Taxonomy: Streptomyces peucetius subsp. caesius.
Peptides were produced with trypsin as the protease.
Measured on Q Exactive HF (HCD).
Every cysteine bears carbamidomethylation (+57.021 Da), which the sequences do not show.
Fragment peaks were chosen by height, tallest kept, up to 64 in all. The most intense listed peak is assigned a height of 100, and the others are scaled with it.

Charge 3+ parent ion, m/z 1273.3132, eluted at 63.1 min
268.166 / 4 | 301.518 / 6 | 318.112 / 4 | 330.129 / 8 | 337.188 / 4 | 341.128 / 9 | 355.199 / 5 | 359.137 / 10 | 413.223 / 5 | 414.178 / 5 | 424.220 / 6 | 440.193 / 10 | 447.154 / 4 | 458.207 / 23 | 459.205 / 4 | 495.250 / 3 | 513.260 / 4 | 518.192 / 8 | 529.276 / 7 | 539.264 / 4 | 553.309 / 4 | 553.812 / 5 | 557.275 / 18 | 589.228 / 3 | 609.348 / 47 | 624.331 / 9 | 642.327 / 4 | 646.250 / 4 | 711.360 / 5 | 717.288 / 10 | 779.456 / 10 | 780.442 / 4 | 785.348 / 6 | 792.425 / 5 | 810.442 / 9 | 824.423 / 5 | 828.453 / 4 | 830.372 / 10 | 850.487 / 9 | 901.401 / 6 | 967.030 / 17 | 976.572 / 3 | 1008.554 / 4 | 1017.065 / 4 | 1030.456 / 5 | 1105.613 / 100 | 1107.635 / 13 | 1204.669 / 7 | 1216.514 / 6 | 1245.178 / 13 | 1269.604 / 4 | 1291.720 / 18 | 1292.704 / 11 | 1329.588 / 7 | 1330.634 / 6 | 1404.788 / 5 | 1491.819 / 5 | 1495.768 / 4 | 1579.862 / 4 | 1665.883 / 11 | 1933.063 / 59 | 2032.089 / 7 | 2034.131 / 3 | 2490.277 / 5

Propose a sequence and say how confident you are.
GMEEAQALAEEGIPCTVVPGISSSISVPSAAGIPVTHR
Confidence in the match: 99%

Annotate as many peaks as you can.
268.166: int GIP
318.112: b3
330.129: int EEA
341.128: int PCT-H2O
355.199: int PGIS
359.137: int PCT
413.223: y3
447.154: b4
458.207: int PCTV
518.192: b5
553.309: y11++
557.275: int PCTVV
609.348: y5
646.250: b6
717.288: b7
779.456: y7
830.372: b8
850.487: y8
901.401: b9
967.030: y20++
1008.554: y10
1030.456: b10
1105.613: y11
1107.635: y23-H2O++
1204.669: y12
1216.514: b12
1245.178: y25++
1291.720: y13
1292.704: y26-H2O++
1329.588: b13
1404.788: y14
1491.819: y15
1665.883: y17
1933.063: y20
2032.089: y21

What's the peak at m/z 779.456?
At m/z 779.456: y7, corresponding to the last 7 residues (GIPVTHR), charge 1+.

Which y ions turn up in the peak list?
y3, y5, y7, y8, y10, y11, y12, y13, y14, y15, y17, y20, y21 and y25.

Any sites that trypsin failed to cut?
Missed sites: 0.

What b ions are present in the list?
b3, b4, b5, b6, b7, b8, b9, b10, b12 and b13.